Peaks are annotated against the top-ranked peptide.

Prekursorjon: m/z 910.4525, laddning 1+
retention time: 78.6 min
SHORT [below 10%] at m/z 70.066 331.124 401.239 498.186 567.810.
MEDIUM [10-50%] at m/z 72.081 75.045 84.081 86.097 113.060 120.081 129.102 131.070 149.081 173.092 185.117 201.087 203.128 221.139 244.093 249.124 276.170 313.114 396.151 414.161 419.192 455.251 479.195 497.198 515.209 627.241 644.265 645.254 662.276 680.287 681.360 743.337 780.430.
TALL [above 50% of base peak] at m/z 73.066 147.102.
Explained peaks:
mz,ion
244.093,b2
331.124,b3
680.287,b6
414.161,b4-H2O
515.209,b5-H2O
662.276,b6-H2O
72.081,imm(V)
86.097,imm(L/I)
120.081,imm(F)
Top candidate: NESTTFVL (highly likely, 90%)
Mods: none
Precursor error: +0.9 ppm
Backbone bonds with an ion: 3 of 7
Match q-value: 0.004
Source protein: Deoxynucleotidyltransferase terminal-interacting protein 1 (DNTTIP1, Q9H147)

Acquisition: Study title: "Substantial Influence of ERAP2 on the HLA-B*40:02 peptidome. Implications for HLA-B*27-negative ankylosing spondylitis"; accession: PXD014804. The sample is from Homo sapiens. Conditions of this sample: strain: HMy2.C1R transfected with HLA-B*40:02; material: B lymphoblastoid cells; extract: HLA class I-bound peptides (W6/32 immunoaffinity, acid elution). Measurement was carried out with no protease digestion. Acquisition: HCD on Q Exactive.